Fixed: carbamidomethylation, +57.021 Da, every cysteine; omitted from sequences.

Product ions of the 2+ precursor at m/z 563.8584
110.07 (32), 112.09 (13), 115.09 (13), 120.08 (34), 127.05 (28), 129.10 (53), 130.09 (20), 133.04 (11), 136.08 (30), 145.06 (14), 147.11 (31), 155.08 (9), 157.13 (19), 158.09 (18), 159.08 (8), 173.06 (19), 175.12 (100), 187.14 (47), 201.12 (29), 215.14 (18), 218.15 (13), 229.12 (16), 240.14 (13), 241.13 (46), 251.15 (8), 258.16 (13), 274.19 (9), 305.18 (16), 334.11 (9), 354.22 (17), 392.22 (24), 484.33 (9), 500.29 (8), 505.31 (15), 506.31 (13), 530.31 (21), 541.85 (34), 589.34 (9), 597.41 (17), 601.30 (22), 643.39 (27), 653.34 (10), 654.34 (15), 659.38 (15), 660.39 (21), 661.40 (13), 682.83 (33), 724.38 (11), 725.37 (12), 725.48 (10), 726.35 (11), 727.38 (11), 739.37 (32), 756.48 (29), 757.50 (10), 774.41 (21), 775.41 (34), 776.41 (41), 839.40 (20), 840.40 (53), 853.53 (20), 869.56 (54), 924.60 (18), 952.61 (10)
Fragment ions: 175.12 -> y1 +R; 274.19 -> y2 +V; 530.31 -> y4 +QQ; 643.39 -> y5 +I; 756.48 -> y6 +L; 869.56 -> y7 +L; 258.16 -> b2 +TR; 484.33 -> b4 +LL; 597.41 -> b5 +I; 853.53 -> b7 +QQ; 952.61 -> b8 +V; 158.09 -> y1-NH3; 241.13 -> b2-NH3; 354.22 -> b3-NH3; 924.60 -> a8; 112.09 -> immonium R-NH3
Proposed peptide: TRLLIQQVR, probability 0.99
Mods: none | Chemical formula: C49H91N17O13 | Intensity explained: 30% | Backbone bonds with an ion: 6 of 8 | Source protein: Laminin subunit beta-3 (LAMB3, Q13751) | Measured neutral mass: 1125.702 Da | Order taken from the database: T1-R2

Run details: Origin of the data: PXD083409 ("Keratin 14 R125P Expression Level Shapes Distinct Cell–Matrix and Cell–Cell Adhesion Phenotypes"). The sample was sourced from Homo sapiens. Conditions of this sample: material: integrin adhesion complexes from keratinocytes; time: 72 h culture; extract: DTBP-crosslinked integrin adhesion complex isolation, in-gel trypsin digestion. Proteins were subjected to digestion with trypsin. The instrument used was Q Exactive HF.